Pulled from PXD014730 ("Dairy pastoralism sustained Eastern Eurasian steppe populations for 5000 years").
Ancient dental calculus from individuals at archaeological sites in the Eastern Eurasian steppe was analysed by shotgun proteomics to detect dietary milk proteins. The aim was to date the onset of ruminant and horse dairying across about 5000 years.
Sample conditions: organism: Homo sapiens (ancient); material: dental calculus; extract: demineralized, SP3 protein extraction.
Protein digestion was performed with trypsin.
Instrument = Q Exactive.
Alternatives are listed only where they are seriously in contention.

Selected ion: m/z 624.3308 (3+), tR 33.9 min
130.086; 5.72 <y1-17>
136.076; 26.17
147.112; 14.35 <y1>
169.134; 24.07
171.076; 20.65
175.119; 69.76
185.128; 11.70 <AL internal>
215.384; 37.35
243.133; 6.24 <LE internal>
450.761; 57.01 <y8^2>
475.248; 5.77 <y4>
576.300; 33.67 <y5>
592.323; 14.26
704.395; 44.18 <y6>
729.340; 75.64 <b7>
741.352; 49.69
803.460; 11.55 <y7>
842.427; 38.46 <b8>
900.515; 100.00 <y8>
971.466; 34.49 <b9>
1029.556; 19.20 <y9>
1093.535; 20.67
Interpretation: KALEGDDIEPVKTAQEK
Assignment confidence: almost certain, 99%
Mods: none | Monoisotopic mass: 1869.9684 Da | Error: +1.2 ppm | Matched intensity: 64% | Cleavages seen: 8 of 16 | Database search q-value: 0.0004